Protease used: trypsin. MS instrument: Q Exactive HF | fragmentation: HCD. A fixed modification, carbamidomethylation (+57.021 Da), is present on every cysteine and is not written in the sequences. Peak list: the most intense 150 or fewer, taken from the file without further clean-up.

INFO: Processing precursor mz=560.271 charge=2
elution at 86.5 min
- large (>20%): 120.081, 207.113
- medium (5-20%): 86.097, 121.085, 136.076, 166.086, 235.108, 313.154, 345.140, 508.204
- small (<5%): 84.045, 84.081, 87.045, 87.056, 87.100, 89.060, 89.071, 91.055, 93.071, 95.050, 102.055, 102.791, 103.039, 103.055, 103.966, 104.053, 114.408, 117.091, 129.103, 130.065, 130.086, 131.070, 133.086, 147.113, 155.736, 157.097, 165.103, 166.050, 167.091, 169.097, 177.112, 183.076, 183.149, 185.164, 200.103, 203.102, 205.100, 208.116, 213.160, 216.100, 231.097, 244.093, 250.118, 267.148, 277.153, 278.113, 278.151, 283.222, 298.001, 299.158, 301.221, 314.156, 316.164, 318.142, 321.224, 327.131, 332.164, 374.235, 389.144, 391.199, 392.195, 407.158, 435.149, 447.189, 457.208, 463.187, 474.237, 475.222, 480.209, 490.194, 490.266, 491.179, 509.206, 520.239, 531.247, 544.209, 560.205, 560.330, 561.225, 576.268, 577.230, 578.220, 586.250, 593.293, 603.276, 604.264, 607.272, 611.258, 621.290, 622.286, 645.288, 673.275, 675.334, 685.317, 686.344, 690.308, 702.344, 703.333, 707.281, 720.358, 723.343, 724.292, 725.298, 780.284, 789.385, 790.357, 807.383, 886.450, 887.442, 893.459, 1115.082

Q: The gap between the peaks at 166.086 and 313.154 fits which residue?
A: Delta = 147.068; match: phenylalanine (F) (residue mass 147.068).

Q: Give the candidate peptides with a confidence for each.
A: TENYLVSFF, near certain

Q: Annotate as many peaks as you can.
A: 84.045 -> immonium E-H2O; 86.097 -> immonium L/I; 87.056 -> immonium N; 87.100 -> immonium L/I iso1; 102.055 -> immonium E; 120.081 -> immonium F; 121.085 -> immonium F iso1; 136.076 -> immonium Y; 166.086 -> y1; 167.091 -> y1 iso1; 185.164 -> int LV-CO; 203.102 -> a2; 207.113 -> int SF-CO; 208.116 -> int SF-CO iso1; 213.160 -> int LV; 216.100 -> int EN-CO; 231.097 -> b2; 235.108 -> int SF; 244.093 -> int EN; 250.118 -> int NY-CO; 277.153 -> int YL; 278.113 -> int NY; 313.154 -> y2; 314.156 -> y2 iso1; 327.131 -> b3-H2O; 345.140 -> b3; 389.144 -> int ENY-H2O; 391.199 -> int NYL; 407.158 -> int ENY; 480.209 -> a4; 490.194 -> b4-H2O; 490.266 -> int NYLV; 491.179 -> b4-NH3; 508.204 -> b4; 509.206 -> b4 iso1; 520.239 -> int ENYL; 593.293 -> a5; 603.276 -> b5-H2O; 604.264 -> b5-NH3; 621.290 -> b5; 702.344 -> b6-H2O; 703.333 -> b6-NH3; 720.358 -> b6; 789.385 -> b7-H2O; 790.357 -> b7-NH3; 807.383 -> b7

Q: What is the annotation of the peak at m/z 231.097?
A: The peak at m/z 231.097 comes from b2, that is, the first 2 residues (TE), charge 1+.